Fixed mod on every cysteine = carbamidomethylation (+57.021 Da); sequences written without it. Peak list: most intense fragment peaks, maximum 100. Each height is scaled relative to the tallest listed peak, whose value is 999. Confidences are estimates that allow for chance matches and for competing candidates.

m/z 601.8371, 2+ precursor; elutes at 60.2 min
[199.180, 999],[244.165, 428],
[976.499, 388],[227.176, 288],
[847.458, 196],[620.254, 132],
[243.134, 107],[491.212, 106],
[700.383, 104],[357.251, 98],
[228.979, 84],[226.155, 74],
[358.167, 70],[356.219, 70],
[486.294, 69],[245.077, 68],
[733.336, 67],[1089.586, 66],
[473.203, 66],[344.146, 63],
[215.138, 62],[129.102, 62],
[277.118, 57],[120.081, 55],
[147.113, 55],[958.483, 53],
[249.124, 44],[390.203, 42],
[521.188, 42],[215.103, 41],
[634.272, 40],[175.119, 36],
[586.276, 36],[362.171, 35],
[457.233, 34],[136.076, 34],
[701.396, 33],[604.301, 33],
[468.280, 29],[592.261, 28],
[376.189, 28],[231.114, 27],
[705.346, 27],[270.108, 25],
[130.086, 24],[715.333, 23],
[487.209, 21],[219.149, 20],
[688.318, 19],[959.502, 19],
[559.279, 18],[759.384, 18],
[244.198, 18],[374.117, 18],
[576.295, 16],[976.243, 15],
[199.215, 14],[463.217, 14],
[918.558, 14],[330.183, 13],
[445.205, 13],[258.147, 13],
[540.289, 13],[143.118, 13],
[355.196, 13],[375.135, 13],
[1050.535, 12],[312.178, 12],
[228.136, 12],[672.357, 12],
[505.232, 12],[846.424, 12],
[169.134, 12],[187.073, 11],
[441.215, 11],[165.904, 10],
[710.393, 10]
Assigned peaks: y1 +K (147.113), y2 +P (244.165), y3 +L (357.251), y4 +E (486.294), y6 +VD (700.383), y7 +F (847.458), y8 +E (976.499), y9 +I (1089.586), b2 +II (227.176), b3 +E (356.219), b7 (846.424), b8 +L (959.502), y1-H2O (129.102), y1-NH3 (130.086), y2-H2O (226.155), y4-H2O (468.280), y8-H2O (958.483), a2 (199.180), int(VD) (215.103), int(IE-CO) (215.138), int(IE) (243.134), int(DE) (245.077), int(EF-CO) (249.124), int(EF) (277.118), int(VDE) (344.146), int(FVD) (362.171), int(EFV) (376.189), int(IEF) (390.203), int(VDEL) (457.233), int(EFVD) (491.212), immonium F (120.081)
Match: IIEFVDELPK [confident, 99%]
Precursor mass error: +0.2 ppm; Matched intensity: 76%; Bonds covered: 8 of 9; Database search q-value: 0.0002; Observed mass: 1201.660 Da; Order not fixed by the main ion series: V5-D6

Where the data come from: Conditions of this sample: organism: Metallosphaera javensis; material: whole cells; treatment: none (host monoculture). Digestion protease: trypsin. Instrument = Orbitrap Exploris 480; fragmentation = HCD.